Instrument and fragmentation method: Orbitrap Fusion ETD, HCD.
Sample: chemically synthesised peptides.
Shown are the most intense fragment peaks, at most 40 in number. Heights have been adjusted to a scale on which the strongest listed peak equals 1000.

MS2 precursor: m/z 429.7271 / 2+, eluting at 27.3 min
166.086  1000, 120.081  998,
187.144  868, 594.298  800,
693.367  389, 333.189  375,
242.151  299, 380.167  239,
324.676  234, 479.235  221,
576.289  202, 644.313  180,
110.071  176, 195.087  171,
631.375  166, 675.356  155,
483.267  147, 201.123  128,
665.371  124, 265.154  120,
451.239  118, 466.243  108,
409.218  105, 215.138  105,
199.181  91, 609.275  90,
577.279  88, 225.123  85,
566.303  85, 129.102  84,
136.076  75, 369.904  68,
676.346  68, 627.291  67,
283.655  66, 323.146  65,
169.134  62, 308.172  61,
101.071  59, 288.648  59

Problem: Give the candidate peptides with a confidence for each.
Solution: TIGHGQVF (prob. 99%)

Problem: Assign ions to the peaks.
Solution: {"101.071": "imm. Q", "110.071": "imm. H", "120.081": "imm. F", "166.086": "y1", "187.144": "a2", "195.087": "internal GH", "215.138": "b2", "265.154": "y2", "288.648": "b6-18^2", "308.172": "internal IGH", "323.146": "internal HGQ", "380.167": "internal GHGQ", "409.218": "b4", "466.243": "b5", "566.303": "a6", "576.289": "b6-18", "594.298": "b6", "627.291": "y6-17", "644.313": "y6", "665.371": "a7", "675.356": "b7-18", "676.346": "b7-17", "693.367": "b7"}

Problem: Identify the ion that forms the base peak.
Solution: At m/z 166.086: y1, corresponding to the last residue (F), charge 1+.

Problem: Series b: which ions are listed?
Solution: b2, b4, b5, b6 and b7.

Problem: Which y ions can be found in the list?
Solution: y1, y2 and y6.

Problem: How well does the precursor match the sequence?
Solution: Calculated m/z 429.7271 implies an error of +0.1 ppm.